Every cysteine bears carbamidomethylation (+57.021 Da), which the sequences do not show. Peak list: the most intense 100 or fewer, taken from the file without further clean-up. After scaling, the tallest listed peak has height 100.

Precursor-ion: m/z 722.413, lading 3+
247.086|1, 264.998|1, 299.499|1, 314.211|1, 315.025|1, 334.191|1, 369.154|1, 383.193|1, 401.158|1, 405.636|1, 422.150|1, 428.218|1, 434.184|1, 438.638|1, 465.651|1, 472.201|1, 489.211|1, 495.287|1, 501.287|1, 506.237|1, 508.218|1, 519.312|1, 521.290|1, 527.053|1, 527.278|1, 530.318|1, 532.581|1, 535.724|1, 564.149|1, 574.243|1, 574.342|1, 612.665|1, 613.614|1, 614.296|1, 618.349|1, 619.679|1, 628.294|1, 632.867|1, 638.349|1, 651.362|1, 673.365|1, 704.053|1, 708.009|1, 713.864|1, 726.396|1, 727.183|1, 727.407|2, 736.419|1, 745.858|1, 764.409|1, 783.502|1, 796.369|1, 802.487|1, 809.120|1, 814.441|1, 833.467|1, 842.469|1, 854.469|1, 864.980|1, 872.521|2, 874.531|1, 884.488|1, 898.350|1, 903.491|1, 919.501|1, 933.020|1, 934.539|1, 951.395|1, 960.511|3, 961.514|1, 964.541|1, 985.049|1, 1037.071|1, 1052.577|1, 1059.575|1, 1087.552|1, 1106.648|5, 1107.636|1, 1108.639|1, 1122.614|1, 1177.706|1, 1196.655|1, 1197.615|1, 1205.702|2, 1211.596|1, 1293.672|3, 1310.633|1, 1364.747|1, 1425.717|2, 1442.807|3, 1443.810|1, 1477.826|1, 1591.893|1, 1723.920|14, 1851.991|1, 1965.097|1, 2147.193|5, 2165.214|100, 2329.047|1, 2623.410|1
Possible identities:
1. SLIKPYVAPHVGTIDSALQR, strong
Modifications: none
Molecular formula: C98H161N27O28
Share of listed intensity explained: 73%
Backbone bonds with an ion: 10 of 19
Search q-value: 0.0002
Protein: Receptor expression-enhancing protein 5 (AM587_10016538, W2M6A0)
Measured neutral mass: 2164.217 Da
Marked peaks: 574.342 (y5), 903.491 (y8), 960.511 (y9), 1059.575 (y10), 1196.655 (y11), 1293.672 (y12), 1364.747 (y13), 1723.920 (y16), 1851.991 (y17), 1965.097 (y18), 314.211 (b3), 872.521 (b8), 1106.648 (b10), 1205.702 (b11), 1591.893 (b15), 521.290 (y10-H2O^2+), 638.349 (y12-H2O^2+), 1177.706 (a11), 2165.214 (p), 961.514 (y9 M+1)

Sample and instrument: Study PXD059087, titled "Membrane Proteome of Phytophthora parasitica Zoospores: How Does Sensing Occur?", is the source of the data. The sample is from Phytophthora nicotianae. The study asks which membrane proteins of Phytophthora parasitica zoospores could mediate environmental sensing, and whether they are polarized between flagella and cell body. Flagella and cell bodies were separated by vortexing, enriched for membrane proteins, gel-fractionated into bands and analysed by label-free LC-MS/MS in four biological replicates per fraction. Cleavage enzyme: trypsin. Instrument: timsTOF Pro.